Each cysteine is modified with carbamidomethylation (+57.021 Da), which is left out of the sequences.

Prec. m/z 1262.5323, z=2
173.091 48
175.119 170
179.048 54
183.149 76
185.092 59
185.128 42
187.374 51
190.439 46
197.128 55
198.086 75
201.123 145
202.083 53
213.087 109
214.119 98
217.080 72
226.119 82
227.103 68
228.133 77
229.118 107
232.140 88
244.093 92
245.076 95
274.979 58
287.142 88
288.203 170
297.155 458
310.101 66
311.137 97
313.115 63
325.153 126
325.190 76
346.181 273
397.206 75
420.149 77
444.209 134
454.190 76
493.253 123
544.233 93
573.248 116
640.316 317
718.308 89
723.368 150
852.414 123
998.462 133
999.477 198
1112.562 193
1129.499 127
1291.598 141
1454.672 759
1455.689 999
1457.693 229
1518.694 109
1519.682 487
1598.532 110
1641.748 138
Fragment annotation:
  175.119 y1 +R
  232.140 y2 +G
  346.181 y4 +GG
  493.253 y5 +F
  640.316 y6 +F
  1518.694 y13
  244.093 b3 +EGG
  325.153 b4-H2O
  454.190 b5-H2O
Assignment: EGGVESGGM(ox)ADPM(ox)DIFQMFFGGGR
Est. probability: 45%
Close rivals: EGGVESGGM(ox)ADPMDIFQM(ox)FFGGGR, probability 40%
Positional isomers that this scan does not fully resolve.
From protein: Putative hsp40, subfamily A, members 1,2,4 (G4V805) | Protein positions: 74-97 | Taxon: Schistosoma mansoni | Measured neutral mass: 2523.050 Da

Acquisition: Derived from Schistosoma mansoni. The sample: material: male head; time: adult, 45 days after mouse infection; sex: male. Proteins were cut into peptides with trypsin.